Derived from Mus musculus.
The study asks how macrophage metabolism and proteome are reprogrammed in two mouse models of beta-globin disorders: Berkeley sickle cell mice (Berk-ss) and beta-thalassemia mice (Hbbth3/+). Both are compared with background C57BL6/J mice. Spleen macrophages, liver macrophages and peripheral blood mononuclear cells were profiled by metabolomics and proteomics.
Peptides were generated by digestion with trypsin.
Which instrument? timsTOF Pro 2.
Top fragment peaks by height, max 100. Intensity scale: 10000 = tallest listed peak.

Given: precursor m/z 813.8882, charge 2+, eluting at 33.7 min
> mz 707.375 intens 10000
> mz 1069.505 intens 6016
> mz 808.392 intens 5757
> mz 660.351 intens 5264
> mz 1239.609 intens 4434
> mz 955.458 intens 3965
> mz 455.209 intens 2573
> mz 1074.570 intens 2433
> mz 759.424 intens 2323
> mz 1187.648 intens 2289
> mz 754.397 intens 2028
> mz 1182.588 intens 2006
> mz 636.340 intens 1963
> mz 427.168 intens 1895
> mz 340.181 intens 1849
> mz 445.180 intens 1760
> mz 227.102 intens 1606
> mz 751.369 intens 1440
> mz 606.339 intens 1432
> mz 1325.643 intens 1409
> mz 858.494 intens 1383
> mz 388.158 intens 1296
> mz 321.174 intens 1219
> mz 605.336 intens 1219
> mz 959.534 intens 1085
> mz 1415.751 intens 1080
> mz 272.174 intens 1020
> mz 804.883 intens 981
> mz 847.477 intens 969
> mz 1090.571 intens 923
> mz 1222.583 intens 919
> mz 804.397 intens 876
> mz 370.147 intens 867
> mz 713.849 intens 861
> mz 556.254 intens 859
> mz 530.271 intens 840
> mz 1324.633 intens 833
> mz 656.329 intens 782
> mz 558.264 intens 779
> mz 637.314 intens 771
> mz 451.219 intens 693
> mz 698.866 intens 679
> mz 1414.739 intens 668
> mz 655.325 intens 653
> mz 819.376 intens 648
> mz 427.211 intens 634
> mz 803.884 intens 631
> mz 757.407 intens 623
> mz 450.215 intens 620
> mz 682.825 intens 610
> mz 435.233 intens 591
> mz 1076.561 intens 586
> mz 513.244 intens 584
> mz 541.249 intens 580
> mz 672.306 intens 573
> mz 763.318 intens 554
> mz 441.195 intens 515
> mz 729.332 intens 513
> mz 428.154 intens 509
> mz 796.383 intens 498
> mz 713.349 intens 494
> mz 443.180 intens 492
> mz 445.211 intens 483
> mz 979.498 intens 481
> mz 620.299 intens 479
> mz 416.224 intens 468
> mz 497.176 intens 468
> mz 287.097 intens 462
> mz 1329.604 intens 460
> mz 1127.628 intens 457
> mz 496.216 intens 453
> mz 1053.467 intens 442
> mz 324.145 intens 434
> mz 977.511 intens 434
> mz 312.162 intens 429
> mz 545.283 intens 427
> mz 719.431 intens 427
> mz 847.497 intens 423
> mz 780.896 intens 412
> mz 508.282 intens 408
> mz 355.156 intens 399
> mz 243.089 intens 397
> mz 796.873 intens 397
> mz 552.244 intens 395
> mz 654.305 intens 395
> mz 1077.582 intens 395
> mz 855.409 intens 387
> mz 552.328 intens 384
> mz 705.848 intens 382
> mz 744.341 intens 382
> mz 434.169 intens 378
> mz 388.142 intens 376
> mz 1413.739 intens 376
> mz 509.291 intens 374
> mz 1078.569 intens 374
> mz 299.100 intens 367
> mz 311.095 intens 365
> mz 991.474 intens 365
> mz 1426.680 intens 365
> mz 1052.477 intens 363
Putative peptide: NSWGLNFGDQGYIR
Est. probability: 0.99
Mods: none | Molecular formula: C73H103N21O22 | Mass error: +2.0 ppm | Matched intensity: 35% | Bond coverage: 9 of 13 | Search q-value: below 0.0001 | Protein: Cathepsin S (Ctss, O70370) | Species: Mus musculus | Measured neutral mass: 1625.762 Da | Residues whose order the peaks leave open: N1-S2, G11-R14
Identified fragments: 370.147 is b3-H2O; 388.158 is b3; 427.168 is b4-H2O; 428.154 is b4-NH3; 445.180 is b4; 508.282 is y4; 530.271 is a5; 558.264 is b5; 620.299 is y11 2+; 636.340 is y5; 654.305 is b6-H2O; 672.306 is b6; 713.349 is y12 2+; 751.369 is y6; 804.883 is p-H2O 2+; 808.392 is y7; 819.376 is b7; 955.458 is y8; 1052.477 is y9-NH3; 1069.505 is y9; 1182.588 is y10; 1222.583 is y11-NH3; 1239.609 is y11